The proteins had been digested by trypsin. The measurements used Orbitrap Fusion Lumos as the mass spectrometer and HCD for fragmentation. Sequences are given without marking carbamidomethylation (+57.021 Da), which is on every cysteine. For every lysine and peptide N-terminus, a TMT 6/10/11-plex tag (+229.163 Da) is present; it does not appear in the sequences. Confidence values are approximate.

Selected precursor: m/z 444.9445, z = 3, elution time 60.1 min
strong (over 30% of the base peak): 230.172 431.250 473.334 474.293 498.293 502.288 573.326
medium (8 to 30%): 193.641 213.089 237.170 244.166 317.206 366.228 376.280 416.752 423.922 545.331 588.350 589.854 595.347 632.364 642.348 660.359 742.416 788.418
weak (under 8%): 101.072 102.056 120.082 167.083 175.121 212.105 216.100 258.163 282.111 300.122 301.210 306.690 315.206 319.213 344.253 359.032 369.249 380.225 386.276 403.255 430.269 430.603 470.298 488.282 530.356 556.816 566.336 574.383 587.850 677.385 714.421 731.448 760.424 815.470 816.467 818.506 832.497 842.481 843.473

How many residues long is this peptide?
Its length is 7 residues.

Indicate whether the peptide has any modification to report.
No modifications to list.

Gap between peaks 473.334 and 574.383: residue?
Measured gap 101.049 versus residue mass 101.048: a match to threonine (T).

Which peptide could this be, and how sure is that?
REPFTPK, probability 99%

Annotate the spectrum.
- 102.056: Imm-E
- 120.082: Imm-F
- 193.641: b1^2
- 230.172: intact tag
- 237.170: y2^2
- 258.163: b2^2
- 306.690: b3^2
- 376.280: y1
- 380.225: b4^2
- 386.276: b1
- 473.334: y2
- 498.293: b2-NH3
- 574.383: y3
- 595.347: b3-NH3
- 742.416: b4-NH3
- 818.506: y5
- 842.481: b5-H2O
- 843.473: b5-NH3

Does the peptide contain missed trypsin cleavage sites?
1, namely after R1.